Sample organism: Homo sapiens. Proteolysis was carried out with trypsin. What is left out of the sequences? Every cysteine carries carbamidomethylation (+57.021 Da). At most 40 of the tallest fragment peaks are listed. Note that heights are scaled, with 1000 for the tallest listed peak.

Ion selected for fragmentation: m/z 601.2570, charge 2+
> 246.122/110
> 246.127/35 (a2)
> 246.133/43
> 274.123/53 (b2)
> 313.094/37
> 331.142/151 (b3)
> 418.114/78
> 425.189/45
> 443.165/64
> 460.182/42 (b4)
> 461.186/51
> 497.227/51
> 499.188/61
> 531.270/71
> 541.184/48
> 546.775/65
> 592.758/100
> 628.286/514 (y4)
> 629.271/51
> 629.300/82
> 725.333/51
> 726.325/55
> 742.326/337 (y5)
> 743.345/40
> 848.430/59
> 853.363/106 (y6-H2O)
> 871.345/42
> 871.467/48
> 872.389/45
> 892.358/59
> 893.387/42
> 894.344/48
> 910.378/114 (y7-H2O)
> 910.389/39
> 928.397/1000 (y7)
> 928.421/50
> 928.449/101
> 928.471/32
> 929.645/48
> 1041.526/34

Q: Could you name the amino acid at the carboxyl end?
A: That is arginine (R).

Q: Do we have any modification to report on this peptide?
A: Yes. The peptide carries the following: phosphorylation on Y7.

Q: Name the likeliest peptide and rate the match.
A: CLGENPY(ph)IR, probability 0.98

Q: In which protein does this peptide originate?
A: Pre-mRNA-splicing factor RBM22 (RBM22, Q9NW64), residues 27 to 35.

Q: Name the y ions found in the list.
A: y4, y5 and y7.